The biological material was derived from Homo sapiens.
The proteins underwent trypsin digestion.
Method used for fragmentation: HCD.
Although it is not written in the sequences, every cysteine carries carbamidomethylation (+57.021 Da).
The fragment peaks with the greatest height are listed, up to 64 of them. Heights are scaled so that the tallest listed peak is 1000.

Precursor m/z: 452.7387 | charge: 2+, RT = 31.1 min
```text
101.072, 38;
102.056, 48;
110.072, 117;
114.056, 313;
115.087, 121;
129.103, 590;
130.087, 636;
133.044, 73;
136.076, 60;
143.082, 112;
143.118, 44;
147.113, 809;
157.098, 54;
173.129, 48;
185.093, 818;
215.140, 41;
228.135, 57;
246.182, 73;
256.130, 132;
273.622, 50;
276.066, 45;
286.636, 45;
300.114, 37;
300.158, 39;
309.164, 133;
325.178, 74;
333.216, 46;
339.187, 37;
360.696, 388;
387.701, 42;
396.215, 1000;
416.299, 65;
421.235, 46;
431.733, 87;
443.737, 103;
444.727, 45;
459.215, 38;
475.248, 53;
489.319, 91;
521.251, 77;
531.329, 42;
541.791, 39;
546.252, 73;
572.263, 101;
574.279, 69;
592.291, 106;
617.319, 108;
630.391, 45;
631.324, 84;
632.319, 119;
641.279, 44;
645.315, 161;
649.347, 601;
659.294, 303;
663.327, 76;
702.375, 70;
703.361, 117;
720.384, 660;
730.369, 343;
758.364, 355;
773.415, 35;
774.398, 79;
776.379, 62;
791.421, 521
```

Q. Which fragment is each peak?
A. 147.113 is y(1)+ | 246.182 is y(2)+ | 333.216 is y(3)+ | 489.319 is y(4)+ | 649.347 is y(5)+ | 325.178 is y(5)++ | 720.384 is y(6)+ | 360.696 is y(6)++ | 791.421 is y(7)+ | 396.215 is y(7)++ | 114.056 is b(1)+ | 185.093 is b(2)+ | 256.130 is b(3)+ | 572.263 is b(5)+ | 286.636 is b(5)++ | 659.294 is b(6)+ | 758.364 is b(7)+ | 129.103 is y(1)-H2O+ | 130.087 is y(1)-NH3+ | 632.319 is y(5)-NH3+ | 702.375 is y(6)-H2O+ | 703.361 is y(6)-NH3+ | 773.415 is y(7)-H2O+ | 774.398 is y(7)-NH3+ | 387.701 is y(7)-NH3++ | 641.279 is b(6)-H2O+ | 157.098 is a(2)+ | 228.135 is a(3)+ | 730.369 is a(7)+ | 443.737 is p-H2O++ | 115.087 is int AA-CO | 143.082 is int AA | 459.215 is int AACR | 133.044 is Imm-C(cam)

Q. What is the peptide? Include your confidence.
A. {"[+42.0106]-AAACRSVK": "99%"}

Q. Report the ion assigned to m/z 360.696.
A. The ion observed at m/z 360.696 is y(6)++. It represents the last 6 residues (ACRSVK), charge 2+.

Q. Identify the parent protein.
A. 3-hydroxyacyl-CoA dehydrogenase type-2 (HSD17B10, Q99714), residues 2 to 9.

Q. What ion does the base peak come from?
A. m/z 396.215 is identified as y(7)++, representing the last 7 residues (AACRSVK), charge 2+.

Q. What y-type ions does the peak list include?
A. y1, y2, y3, y4, y5, y6 and y7.